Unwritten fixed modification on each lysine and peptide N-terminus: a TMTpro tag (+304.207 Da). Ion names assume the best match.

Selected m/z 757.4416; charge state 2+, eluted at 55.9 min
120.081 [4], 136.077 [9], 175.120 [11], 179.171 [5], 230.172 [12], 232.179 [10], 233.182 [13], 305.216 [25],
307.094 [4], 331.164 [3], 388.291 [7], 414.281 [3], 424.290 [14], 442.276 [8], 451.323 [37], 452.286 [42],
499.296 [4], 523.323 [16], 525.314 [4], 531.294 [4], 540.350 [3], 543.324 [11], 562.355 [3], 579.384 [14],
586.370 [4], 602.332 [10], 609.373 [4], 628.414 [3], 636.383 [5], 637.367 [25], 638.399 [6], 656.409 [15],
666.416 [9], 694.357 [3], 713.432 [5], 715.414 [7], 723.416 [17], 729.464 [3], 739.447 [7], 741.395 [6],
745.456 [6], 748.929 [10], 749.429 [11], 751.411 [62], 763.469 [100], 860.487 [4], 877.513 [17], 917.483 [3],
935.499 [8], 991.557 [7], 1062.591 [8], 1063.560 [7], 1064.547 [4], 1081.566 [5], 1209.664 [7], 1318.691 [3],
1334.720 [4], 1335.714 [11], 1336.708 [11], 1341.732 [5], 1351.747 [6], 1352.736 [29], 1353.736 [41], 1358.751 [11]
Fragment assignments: y1 at 451.32; y2 at 579.38; y3 at 666.42; y4 at 763.47; y5 at 877.51; y6 at 991.56; y7 at 1062.59; b1 at 452.29; b2 at 523.32; b3 at 637.37; b4 at 751.41; b6 at 935.50; b7 at 1063.56; y2-NH3 at 562.36; y4-H2O at 745.46; y5-NH3 at 860.49; b6-H2O at 917.48; a1 at 424.29; a3 at 609.37; a4 at 723.42; precursor-NH3++ at 748.93; Imm-F at 120.08; tag ion at 305.22; precursor-NH3++ isotope at 749.43
Putative peptide: FANNPSQK (99%)
Modified residues: only the fixed ones; Calculated mass: 1512.8546 Da; Mass error: +9.3 ppm; Matched intensity: 58%; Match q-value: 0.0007; Measured neutral mass: 1512.869 Da; Stretches of unproven order: none

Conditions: The sample was taken from Mus musculus. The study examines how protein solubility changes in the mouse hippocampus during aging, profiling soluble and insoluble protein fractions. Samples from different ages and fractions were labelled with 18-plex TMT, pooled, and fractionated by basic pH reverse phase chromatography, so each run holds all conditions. Conditions of this sample: run type: fraction series; material: hippocampus; fraction: 8. Proteins were proteolysed with trypsin. For these measurements the instrument was Orbitrap Exploris 480 and fragmentation was done by HCD.